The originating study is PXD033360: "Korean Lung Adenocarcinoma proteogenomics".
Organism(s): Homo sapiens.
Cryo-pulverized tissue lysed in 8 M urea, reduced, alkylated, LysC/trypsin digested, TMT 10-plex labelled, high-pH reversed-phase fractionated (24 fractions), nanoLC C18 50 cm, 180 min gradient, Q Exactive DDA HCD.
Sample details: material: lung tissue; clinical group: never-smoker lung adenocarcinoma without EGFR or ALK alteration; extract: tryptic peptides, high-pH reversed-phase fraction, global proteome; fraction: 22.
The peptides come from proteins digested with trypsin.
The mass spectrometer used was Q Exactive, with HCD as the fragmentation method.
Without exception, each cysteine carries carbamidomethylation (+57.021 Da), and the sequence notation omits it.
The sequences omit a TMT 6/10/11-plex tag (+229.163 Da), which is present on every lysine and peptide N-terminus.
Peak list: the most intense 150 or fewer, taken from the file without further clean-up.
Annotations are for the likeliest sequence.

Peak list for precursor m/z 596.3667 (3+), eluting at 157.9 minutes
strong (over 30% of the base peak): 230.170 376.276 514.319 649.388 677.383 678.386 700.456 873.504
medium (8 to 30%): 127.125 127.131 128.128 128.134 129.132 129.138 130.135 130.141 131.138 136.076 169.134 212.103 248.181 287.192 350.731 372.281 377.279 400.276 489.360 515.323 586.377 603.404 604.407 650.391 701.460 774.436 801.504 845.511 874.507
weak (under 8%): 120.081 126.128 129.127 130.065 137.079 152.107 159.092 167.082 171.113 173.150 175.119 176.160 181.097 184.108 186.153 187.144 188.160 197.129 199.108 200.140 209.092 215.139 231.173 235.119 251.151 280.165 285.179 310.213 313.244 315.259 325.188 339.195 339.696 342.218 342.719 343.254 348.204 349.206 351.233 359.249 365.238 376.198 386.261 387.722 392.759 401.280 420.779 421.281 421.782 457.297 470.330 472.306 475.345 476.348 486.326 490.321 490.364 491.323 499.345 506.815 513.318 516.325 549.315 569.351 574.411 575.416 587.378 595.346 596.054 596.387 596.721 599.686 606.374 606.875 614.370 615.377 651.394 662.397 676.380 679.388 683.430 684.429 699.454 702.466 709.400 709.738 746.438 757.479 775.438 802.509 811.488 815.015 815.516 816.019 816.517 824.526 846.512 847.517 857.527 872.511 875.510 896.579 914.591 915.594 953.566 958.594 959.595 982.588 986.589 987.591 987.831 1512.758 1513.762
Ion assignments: y1 at 376.276, y2 at 489.360, y3 at 603.404, y4 at 700.456, y4 2+ at 350.731, y5 at 801.504, y6 at 914.591, b1 at 287.192, b2 at 400.276, b3 at 514.319, b4 at 677.383, b5 at 774.436, b6 at 873.504, b7 at 986.589, y1-NH3 at 359.249, y3-NH3 at 586.377, y4-NH3 at 683.430, y4-NH3 2+ at 342.218, y6-H2O at 896.579, a2 at 372.281, a3 at 486.326, a4 at 649.388, a5 at 746.438, a6 at 845.511, a7 at 958.594, internal-PV-CO at 169.134, internal-TP-CO at 171.113, internal-TP-H2O at 181.097, internal-PN-CO at 184.108, internal-LT-CO at 187.144, internal-PV at 197.129, internal-TP at 199.108, internal-PN at 212.103, internal-LT at 215.139, internal-PVL at 310.213, internal-PNL at 325.188, Y immonium at 136.076, tag ion at 230.170, reporter ion at 126.128, reporter ion at 127.125, reporter ion at 127.131, reporter ion at 128.128, reporter ion at 128.134, reporter ion at 129.127, reporter ion at 129.132, reporter ion at 129.138, reporter ion at 130.135, reporter ion at 130.141, reporter ion at 131.138, Y immonium iso1 at 137.079, tag ion iso1 at 231.173, y4-NH3 2+ iso1 at 342.719, y4 2+ iso1 at 351.233, y1 iso1 at 377.279, b2 iso1 at 401.280, y2 iso1 at 490.364, b3 iso1 at 515.323, b3 iso2 at 516.325, y3-NH3 iso1 at 587.378, y3 iso1 at 604.407, a4 iso1 at 650.391, a4 iso2 at 651.394, b4 iso1 at 678.386, b4 iso2 at 679.388, y4-NH3 iso1 at 684.429, y4 iso1 at 701.460, y4 iso2 at 702.466, b5 iso1 at 775.438, y5 iso1 at 802.509, a6 iso1 at 846.512, a6 iso2 at 847.517, b6 iso1 at 874.507, b6 iso2 at 875.510, y6 iso1 at 915.594, a7 iso1 at 959.595, b7 iso1 at 987.591
Top candidate: GINYPVLTPNLK
Confidence: near certain
Modifications: only the fixed ones
Elemental formula: C78[13C]8H141N17[15N]2O21
Share of listed intensity explained: 85%
Bonds covered: 11 of 11
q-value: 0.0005
Taxon: Homo sapiens
Observed mass: 1786.078 Da